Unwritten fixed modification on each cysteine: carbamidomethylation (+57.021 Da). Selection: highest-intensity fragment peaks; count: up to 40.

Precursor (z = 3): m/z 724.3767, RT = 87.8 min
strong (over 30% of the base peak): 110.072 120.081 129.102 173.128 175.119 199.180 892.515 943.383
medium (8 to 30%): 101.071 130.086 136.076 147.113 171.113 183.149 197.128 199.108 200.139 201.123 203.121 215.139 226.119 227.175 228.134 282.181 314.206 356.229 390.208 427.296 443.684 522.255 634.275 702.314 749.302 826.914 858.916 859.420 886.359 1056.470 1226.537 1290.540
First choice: KNIVSLLLSM[+15.9949]LGHDEDNTR
Match confidence: 99%
Elemental formula: C91H155N27O32S
From protein: Stalled ribosome sensor GCN1 (GCN1, Q92616)
Residues: 2425-2443
Order not shown by the fragments: K1-I3, S5-L7, S9-M10, E15-D16, N17-T18
Annotated peaks:
* 110.072 = imm H
* 175.119 = y1
* 226.119 = b2-NH3
* 314.206 = int(SLL)
* 356.229 = b3
* 390.208 = y3
* 443.684 = y7²⁺
* 634.275 = y5
* 702.314 = y12²⁺
* 749.302 = y6
* 826.914 = y15-CH4SO²⁺
* 858.916 = y15²⁺
* 859.420 = y15²⁺ isotope
* 886.359 = y7
* 943.383 = y8
* 1056.470 = y9
* 1226.537 = y11-CH4SO
* 1290.540 = y11

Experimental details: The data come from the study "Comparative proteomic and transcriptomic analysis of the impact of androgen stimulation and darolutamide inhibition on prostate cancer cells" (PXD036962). Sample origin: Homo sapiens. Sample conditions: strain: VCaP; material: prostate cancer cell line. Proteolysis was carried out with trypsin. How were the spectra acquired? On Q Exactive Plus, using HCD.